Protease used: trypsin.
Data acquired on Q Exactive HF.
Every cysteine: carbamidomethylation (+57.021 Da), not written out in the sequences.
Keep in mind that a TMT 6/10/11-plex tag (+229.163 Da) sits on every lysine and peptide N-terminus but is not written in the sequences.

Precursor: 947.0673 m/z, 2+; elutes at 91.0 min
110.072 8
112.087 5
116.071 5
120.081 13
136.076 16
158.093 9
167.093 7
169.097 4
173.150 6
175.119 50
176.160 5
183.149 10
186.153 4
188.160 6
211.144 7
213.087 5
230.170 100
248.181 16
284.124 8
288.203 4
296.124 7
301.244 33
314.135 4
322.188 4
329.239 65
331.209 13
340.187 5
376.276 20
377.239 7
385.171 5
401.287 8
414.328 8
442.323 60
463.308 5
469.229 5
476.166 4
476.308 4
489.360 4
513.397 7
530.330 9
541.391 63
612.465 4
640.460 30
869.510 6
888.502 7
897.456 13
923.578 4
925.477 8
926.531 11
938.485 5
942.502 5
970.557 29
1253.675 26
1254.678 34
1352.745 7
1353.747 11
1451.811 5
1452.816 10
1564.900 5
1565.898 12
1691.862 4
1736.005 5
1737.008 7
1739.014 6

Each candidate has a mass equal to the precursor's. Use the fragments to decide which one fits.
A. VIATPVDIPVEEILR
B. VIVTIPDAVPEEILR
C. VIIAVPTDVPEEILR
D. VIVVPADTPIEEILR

D, sequence VIVVPADTPIEEILR. Totals of matched b and y ions: 8 for A, 11 for B, 8 for C and 15 for D.

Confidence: confident
What each peak is: y1 = 175.119, y2 = 288.203, y3 = 401.287, y4 = 530.330, y7 = 869.510, y8 = 970.557, y11 = 1253.675, y12 = 1352.745, y13 = 1451.811, y14 = 1564.900, b1 = 329.239, b2 = 442.323, b3 = 541.391, b4 = 640.460, b7 = 923.578, y1-NH3 = 158.093, a1 = 301.244, a2 = 414.328, a3 = 513.397, a4 = 612.465, int PA = 169.097, int PI-CO = 183.149, int PI = 211.144, int PAD = 284.124, int DTP-H2O = 296.124, int DTP = 314.135, int PIE = 340.187, int PADT = 385.171, int PIEE = 469.229, immonium R-NH3 = 112.087, cleaved tag = 230.170, y11 M+1 = 1254.678, y12 M+1 = 1353.747